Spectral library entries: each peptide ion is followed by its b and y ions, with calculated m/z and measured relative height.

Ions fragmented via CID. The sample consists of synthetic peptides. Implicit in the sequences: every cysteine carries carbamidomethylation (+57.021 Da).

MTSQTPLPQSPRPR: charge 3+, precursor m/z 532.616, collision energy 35
175.12(1) [y1]
233.10(13) [b2]
263.17(1) [y4(2+)]
272.17(2) [y2]
306.68(1) [y5(2+)]
320.13(1) [b3]
370.71(1) [y6(2+)]
419.24(8) [y7(2+)]
428.27(1) [y3]
448.19(10) [b4]
475.78(1) [y8(2+)]
524.31(100) [y9(2+)]
549.23(19) [b5]
574.83(54) [y10(2+)]
612.36(1) [y5]
638.86(19) [y11(2+)]
646.29(1) [b6]
682.38(64) [y12(2+)]
711.36(1) [b13(2+)]
732.90(27) [y13(2+)]
759.37(3) [b7]
837.47(1) [y7]
1071.51(1) [b10]

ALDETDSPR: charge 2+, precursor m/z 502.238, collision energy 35
175.12(1) [y1]
185.13(22) [b2]
272.17(11) [y2]
288.14(1) [y5(2+)]
300.16(12) [b3]
359.20(16) [y3]
410.18(6) [y7(2+)]
429.20(18) [b4]
466.72(6) [y8(2+)]
474.23(24) [y4]
530.25(11) [b5]
575.28(33) [y5]
645.27(13) [b6]
704.32(18) [y6]
732.30(8) [b7]
819.35(100) [y7]
829.36(2) [b8]
932.43(1) [y8]

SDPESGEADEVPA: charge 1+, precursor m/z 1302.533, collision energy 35
415.22(1) [y4]
429.16(1) [b4]
516.19(1) [b5]
530.25(1) [y5]
573.22(1) [b6]
601.28(1) [y6]
702.26(1) [b7]
730.33(1) [y7]
773.29(1) [b8]
787.35(1) [y8]
874.38(1) [y9]
888.32(2) [b9]
1003.42(1) [y10]
1017.36(7) [b10]
1100.47(3) [y11]
1116.43(100) [b11]
1213.49(1) [b12]
1215.50(1) [y12]

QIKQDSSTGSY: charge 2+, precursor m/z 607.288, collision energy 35
182.08(14) [y1]
242.15(4) [b2]
269.11(14) [y2]
307.17(1) [b5(2+)]
326.13(7) [y3]
350.68(3) [b6(2+)]
370.24(1) [b3]
394.20(3) [b7(2+)]
427.18(19) [y4]
473.24(9) [b9(2+)]
486.72(12) [y9(2+)]
498.30(18) [b4]
514.21(19) [y5]
516.75(100) [b10(2+)]
601.25(6) [y6]
613.33(2) [b5]
700.36(4) [b6]
716.27(9) [y7]
787.39(4) [b7]
844.33(16) [y8]
888.44(4) [b8]
945.46(1) [b9]
972.43(19) [y9]
1032.50(15) [b10]
1085.51(4) [y10]

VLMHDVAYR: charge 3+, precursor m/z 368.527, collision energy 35
169.59(1) [y2(2+)]
175.12(1) [y1]
205.11(1) [y3(2+)]
213.16(9) [b2]
241.13(1) [b4(2+)]
254.65(1) [y4(2+)]
298.65(2) [b5(2+)]
312.16(1) [y5(2+)]
338.18(2) [y2]
344.20(1) [b3]
348.18(2) [b6(2+)]
380.69(3) [y6(2+)]
409.22(5) [y3]
446.21(100) [y7(2+)]
465.23(1) [b8(2+)]
481.26(1) [b4]
502.75(21) [y8(2+)]
508.29(1) [y4]
596.29(1) [b5]
623.31(2) [y5]
695.35(1) [b6]
760.37(1) [y6]
766.39(1) [b7]
891.41(1) [y7]

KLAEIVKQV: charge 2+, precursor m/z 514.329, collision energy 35
221.64(1) [b4(2+)]
293.70(1) [y5(2+)]
313.22(5) [b3]
327.71(1) [b6(2+)]
374.24(25) [y3]
442.27(12) [b4]
450.28(1) [y8(2+)]
473.31(18) [y4]
555.35(26) [b5]
586.39(13) [y5]
654.42(61) [b6]
715.43(10) [y6]
782.51(100) [b7]
786.47(39) [y7]
899.56(30) [y8]
910.57(2) [b8]

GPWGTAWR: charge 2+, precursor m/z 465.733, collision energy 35
155.08(9) [b2]
175.12(5) [y1]
267.15(1) [y4(2+)]
295.66(1) [y5(2+)]
341.16(32) [b3]
361.20(12) [y2]
388.70(22) [y6(2+)]
398.18(13) [b4]
432.24(21) [y3]
437.22(17) [y7(2+)]
499.23(6) [b5]
533.28(31) [y4]
570.27(4) [b6]
590.30(100) [y5]
756.35(3) [b7]
776.38(44) [y6]

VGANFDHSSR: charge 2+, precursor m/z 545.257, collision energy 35
157.10(3) [b2]
175.12(15) [y1]
228.13(14) [b3]
262.15(22) [y2]
301.14(8) [y5(2+)]
342.18(32) [b4]
349.18(56) [y3]
371.17(2) [b7(2+)]
414.69(14) [b8(2+)]
458.20(26) [b9(2+)]
486.24(100) [y4]
489.25(54) [b5]
601.27(64) [y5]
604.27(30) [b6]
741.33(25) [b7]
748.34(61) [y6]
828.36(13) [b8]
862.38(28) [y7]
933.42(1) [y8]

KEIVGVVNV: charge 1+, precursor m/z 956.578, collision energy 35
331.20(1) [y3]
371.23(4) [b3]
430.27(1) [y4]
470.30(22) [b4]
487.29(1) [y5]
527.32(7) [b5]
586.36(11) [y6]
626.39(64) [b6]
699.44(5) [y7]
725.46(100) [b7]
828.48(3) [y8]
839.50(31) [b8]

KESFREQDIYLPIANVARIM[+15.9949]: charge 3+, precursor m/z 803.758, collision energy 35
253.64(1) [y4(2+)]
258.14(1) [b2]
279.14(2) [y2]
303.18(1) [y5(2+)]
324.68(1) [b5(2+)]
345.18(1) [b3]
360.20(1) [y6(2+)]
389.20(1) [b6(2+)]
435.24(4) [y3]
452.26(1) [y8(2+)]
453.23(1) [b7(2+)]
492.25(2) [b4]
500.78(34) [y9(2+)]
506.28(17) [y4]
510.74(6) [b8(2+)]
557.33(6) [y10(2+)]
567.28(8) [b9(2+)]
605.34(6) [y5]
648.81(20) [b10(2+)]
695.40(1) [y12(2+)]
705.36(100) [b11(2+)]
719.39(24) [y6]
752.91(1) [y13(2+)]
753.88(9) [b12(2+)]
777.39(2) [b6]
790.42(22) [y7]
810.43(8) [b13(2+)]
816.94(1) [y14(2+)]
845.94(28) [b14(2+)]
881.46(1) [y15(2+)]
902.97(5) [b15(2+)]
903.51(12) [y8]
905.45(2) [b7]
952.50(30) [b16(2+)]
959.51(1) [y16(2+)]
988.02(13) [b17(2+)]
1000.56(100) [y9]
1020.47(3) [b8]
1066.07(17) [b18(2+)]
1076.56(5) [y18(2+)]
1113.64(7) [y10]
1122.61(17) [b19(2+)]
1133.56(4) [b9]
1141.09(10) [y19(2+)]
1276.71(4) [y11]
1296.62(6) [b10]
1389.79(2) [y12]
1409.71(21) [b11]
1504.82(1) [y13]
1506.76(1) [b12]
1619.84(1) [b13]
1632.88(1) [y14]
1690.88(1) [b14]
1761.92(1) [y15]

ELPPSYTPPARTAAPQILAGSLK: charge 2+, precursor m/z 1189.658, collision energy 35
340.19(1) [b3]
347.23(1) [y3]
404.25(2) [y4]
475.29(3) [y5]
524.27(1) [b5]
585.35(1) [y12(2+)]
588.37(4) [y6]
605.32(1) [b11(2+)]
655.84(1) [b12(2+)]
663.40(1) [y13(2+)]
687.33(1) [b6]
691.36(1) [b13(2+)]
701.46(1) [y7]
726.88(1) [b14(2+)]
775.40(2) [b15(2+)]
788.38(3) [b7]
795.97(7) [y16(2+)]
839.43(1) [b16(2+)]
846.49(1) [y17(2+)]
885.44(1) [b8]
895.98(2) [b17(2+)]
926.57(11) [y9]
928.03(7) [y18(2+)]
952.52(1) [b18(2+)]
971.54(2) [y19(2+)]
982.49(1) [b9]
988.04(2) [b19(2+)]
997.60(3) [y10]
1016.55(1) [b20(2+)]
1020.07(1) [y20(2+)]
1053.53(1) [b10]
1060.06(14) [b21(2+)]
1068.59(100) [y21(2+)]
1068.64(100) [y11]
1125.14(16) [y22(2+)]
1169.69(1) [y12]
1209.63(1) [b11]
1310.67(1) [b12]
1325.79(1) [y13]
1381.71(2) [b13]
1396.83(1) [y14]
1452.75(10) [b14]
1493.88(1) [y15]
1549.80(1) [b15]
1590.93(14) [y16]
1677.86(1) [b16]
1691.98(2) [y17]
1790.94(3) [b17]
1855.04(1) [y18]
1904.03(3) [b18]
1942.08(1) [y19]
1975.06(2) [b19]